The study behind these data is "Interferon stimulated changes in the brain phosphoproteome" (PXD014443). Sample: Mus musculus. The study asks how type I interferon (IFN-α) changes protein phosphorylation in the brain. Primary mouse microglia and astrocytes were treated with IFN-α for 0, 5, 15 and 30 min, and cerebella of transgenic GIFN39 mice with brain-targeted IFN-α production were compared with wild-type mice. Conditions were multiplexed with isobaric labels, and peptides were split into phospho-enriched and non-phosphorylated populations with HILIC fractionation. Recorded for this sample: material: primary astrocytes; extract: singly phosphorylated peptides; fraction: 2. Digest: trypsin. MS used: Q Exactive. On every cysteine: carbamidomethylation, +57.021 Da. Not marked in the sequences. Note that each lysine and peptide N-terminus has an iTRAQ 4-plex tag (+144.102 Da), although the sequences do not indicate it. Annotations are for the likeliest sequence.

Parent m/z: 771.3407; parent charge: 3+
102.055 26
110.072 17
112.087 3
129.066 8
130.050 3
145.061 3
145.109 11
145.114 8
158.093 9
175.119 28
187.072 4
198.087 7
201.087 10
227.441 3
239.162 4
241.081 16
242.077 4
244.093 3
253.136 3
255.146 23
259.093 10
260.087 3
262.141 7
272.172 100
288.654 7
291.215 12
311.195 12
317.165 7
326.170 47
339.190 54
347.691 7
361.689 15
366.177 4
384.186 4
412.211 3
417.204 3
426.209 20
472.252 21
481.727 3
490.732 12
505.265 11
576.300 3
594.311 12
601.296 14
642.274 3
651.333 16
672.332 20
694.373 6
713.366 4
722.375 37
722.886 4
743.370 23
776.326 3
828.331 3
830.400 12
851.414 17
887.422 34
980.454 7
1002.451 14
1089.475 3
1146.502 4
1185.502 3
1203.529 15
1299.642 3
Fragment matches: 272.172 (y2), 339.190 (b2), 326.170 (b6++), 722.375 (b7), 887.422 (y9), 175.119 (y1), 102.055 (imm(E)), 255.146 (y2-NH3), 743.370 (y7), 472.252 (y4), 672.332 (y6), 426.209 (b8++), 110.072 (imm(H)), 851.414 (b8), 651.333 (b6), 241.081 (internal-EE-H2O), 361.689 (b7++), 1203.529 (y13), 1002.451 (y10), 601.296 (y5), 830.400 (y8), 594.311 (b5), 490.732 (b9++), 311.195 (a2), 145.109 (tag ion), 505.265 (b4-H2O), 201.087 (internal-AE), 259.093 (internal-EE), 158.093 (y1-NH3), 129.066 (internal-AG), 288.654 (b5-H2O++), 980.454 (b9), 262.141 (b4++), 317.165 (b6-H2O++), 694.373 (a7), 384.186 (y3-NH3), 187.072 (internal-EG), 242.077 (internal-GSD-H2O), 1146.502 (y12), 260.087 (internal-GSD), 112.087 (imm(R-NH3)), 145.061 (internal-GS), 776.326 (b16-H2O++), 244.093 (internal-EGG), 1089.475 (y11), 253.136 (b4-H2O++), 417.204 (b8-H2O++), 576.300 (b5-H2O), 481.727 (b9-H2O++)
Candidates, best first:
- GHPSAGAEEEGGSDGSAAEAEPR (99%)
Elemental formula: C89[13C]3H142N29[15N]O40; Calculated mass: 2311.0071 Da; Precursor error: -2.9 ppm; Explained intensity: 91%; Bond coverage: 19 of 22; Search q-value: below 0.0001; Protein's organism: Mus musculus; Precursor neutral mass: 2311.000 Da; Residues the ladder does not order: G1-H2, P3-S4, A20-E21